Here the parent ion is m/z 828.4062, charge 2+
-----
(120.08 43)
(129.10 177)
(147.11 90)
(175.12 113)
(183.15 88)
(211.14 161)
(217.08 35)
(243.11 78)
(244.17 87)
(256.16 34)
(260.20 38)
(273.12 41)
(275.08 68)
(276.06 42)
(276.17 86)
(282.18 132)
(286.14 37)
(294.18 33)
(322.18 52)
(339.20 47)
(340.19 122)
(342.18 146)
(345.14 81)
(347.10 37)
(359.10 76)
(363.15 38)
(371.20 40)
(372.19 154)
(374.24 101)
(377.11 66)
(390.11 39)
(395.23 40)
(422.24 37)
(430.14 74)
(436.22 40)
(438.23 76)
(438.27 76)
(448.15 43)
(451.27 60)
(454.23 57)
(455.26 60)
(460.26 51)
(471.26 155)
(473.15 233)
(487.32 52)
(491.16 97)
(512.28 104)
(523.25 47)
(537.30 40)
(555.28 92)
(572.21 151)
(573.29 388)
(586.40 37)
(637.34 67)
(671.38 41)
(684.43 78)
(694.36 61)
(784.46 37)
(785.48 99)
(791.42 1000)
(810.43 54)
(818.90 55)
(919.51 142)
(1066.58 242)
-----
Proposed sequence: [Carbamyl]-AC[Carbamidomethyl]DTVFKPGPPGNPR 0.99
PTMs: carbamylation on the N-terminus and carbamidomethylation on C2
Calculated monoisotopic mass: 1654.7886 Da
Share of listed intensity explained: 39%
Source protein: Titin (TTN, Q8WZ42)
Neutral mass: 1654.798 Da
Peak annotations:
ion	m/z
y_1	175.12
y_6	637.34
y_7	694.36
y_8	791.42
y_9	919.51
y_9++	460.26
y_10	1066.58
b_2	275.08
b_3	390.11
b_4	491.16
b_4-H2O	473.15
b_5-H2O	572.21
internal C[Carbamidomethyl]DT-H2O	359.10
internal C[Carbamidomethyl]DT	377.11
imm. F	120.08

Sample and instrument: The sample was prepared from Homo sapiens. Conditions of this sample: clinical group: histologically normal; time: adult; material: esophagus; extract: basic reversed-phase peptide fractionation; method: basic reversed-phase fractionation, LTQ Orbitrap Velos; fraction: 04. The peptides come from proteins digested with trypsin. Fragmented by HCD.